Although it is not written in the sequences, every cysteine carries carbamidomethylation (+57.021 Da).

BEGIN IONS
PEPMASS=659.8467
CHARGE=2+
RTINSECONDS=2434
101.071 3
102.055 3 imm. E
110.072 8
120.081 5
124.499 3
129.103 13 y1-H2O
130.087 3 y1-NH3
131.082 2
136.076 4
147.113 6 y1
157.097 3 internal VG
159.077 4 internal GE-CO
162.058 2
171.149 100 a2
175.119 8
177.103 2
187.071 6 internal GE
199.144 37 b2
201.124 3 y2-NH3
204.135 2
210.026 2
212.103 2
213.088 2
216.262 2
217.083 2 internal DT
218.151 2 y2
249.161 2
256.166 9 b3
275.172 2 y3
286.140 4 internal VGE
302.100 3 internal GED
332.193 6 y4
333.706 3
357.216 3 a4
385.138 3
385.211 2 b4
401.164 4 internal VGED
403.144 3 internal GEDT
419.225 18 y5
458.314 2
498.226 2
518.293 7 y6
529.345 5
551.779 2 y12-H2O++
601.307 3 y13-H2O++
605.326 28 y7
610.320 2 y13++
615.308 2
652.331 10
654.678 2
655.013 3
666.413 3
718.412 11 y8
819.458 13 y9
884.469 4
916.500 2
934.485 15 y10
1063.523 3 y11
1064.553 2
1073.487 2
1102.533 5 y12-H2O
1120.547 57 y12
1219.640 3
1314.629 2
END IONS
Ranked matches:
#1 VVGEDTISVSGGAK | very strong
Mods: none
Elemental formula: C55H95N15O22
Calculated mass: 1317.6776 Da
Precursor mass error: +0.9 ppm
Matched intensity: 80%
Bond coverage: 13 of 13
Protein match: Manganese stabilising protein (PsbO, D8LG03)
Cleavage: one end was not made by the enzyme

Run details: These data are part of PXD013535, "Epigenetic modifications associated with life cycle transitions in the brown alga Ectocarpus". Sample: Ectocarpus siliculosus. Experimental condition: strain: Ec32; material: histones from isolated nuclei; extract: acid-extracted histones, SDS-PAGE gel band, protease digest. Proteolytic enzyme: trypsin. The peptide ions were fragmented by HCD; the mass spectrometer was Q Exactive HF-X.